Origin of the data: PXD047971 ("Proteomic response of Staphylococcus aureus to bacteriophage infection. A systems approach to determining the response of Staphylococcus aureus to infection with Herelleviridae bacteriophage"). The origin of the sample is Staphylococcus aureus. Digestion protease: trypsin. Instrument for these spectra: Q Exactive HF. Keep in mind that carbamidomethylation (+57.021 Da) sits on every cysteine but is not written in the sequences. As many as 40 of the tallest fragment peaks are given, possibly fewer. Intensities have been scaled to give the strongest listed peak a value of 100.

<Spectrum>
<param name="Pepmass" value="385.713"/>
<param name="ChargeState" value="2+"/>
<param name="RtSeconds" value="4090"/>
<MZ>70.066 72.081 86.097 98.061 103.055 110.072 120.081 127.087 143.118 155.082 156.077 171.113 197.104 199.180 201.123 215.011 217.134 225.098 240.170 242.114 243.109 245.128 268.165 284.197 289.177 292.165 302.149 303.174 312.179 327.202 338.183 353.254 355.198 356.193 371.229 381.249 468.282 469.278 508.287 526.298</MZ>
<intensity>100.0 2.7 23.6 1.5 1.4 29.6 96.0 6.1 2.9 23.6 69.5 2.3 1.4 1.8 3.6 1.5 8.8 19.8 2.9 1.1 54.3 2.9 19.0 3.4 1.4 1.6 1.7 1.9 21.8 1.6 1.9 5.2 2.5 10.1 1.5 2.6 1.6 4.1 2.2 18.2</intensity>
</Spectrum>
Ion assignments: imm. P = 70.066, imm. L/I = 86.097, imm. H = 110.072, imm. F = 120.081, int(PG-CO) = 127.087, int(GL-CO) = 143.118, int(PG) = 155.082, y1 = 156.077, int(GL) = 171.113, int(IS) = 201.123, a2 = 217.134, y2-H2O = 225.098, y2 = 243.109, b2 = 245.128, int(PGL) = 268.165, int(GLI) = 284.197, b3 = 302.149, y6-H2O++ = 303.174, y6++ = 312.179, y3-H2O = 338.183, y3 = 356.193, int(GLIS) = 371.229, int(PGLI) = 381.249, int(PGLIS) = 468.282, y4 = 469.278, y5-H2O = 508.287, y5 = 526.298
Rank 1: FPGLISH (confidence 99%)
Molecular formula: C37H55N9O9
Bonds covered: 6 of 6
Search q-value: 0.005
Protein: Uncharacterized epimerase/dehydratase SAV0553 (SAV0553, Q99W56)
Protein positions: 169-175
Taxon: Staphylococcus aureus
Neutral mass: 769.411 Da
Termini: one end was not made by the enzyme